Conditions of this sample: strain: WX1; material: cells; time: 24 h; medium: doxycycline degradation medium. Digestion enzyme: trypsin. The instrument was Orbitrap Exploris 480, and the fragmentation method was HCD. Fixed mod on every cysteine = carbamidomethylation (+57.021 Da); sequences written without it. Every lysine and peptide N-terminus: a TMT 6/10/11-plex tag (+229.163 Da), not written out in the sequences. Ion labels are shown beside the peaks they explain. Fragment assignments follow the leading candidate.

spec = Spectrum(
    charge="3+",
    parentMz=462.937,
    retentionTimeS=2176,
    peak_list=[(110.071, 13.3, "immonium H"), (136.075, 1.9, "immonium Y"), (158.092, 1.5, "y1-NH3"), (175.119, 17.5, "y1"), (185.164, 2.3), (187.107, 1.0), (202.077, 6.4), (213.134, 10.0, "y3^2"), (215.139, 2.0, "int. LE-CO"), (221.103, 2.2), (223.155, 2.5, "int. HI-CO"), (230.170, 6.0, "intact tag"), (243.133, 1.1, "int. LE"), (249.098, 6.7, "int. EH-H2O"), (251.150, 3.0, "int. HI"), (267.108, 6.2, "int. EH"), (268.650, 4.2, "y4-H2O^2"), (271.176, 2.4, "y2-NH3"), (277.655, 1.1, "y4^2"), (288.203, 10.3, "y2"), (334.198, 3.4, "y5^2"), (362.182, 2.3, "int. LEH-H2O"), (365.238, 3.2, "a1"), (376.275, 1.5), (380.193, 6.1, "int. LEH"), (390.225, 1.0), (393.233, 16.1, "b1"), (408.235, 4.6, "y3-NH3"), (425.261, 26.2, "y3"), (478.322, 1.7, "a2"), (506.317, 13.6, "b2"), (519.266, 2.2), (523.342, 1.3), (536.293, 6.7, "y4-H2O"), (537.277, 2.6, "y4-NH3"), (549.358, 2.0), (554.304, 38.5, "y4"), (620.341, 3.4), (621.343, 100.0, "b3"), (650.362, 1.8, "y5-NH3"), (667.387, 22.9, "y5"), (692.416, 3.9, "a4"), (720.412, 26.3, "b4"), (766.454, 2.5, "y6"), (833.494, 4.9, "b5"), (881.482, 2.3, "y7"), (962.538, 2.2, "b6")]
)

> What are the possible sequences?
YLDVLEHIR (firm, 99%)

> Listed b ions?
b1, b2, b3, b4, b5 and b6.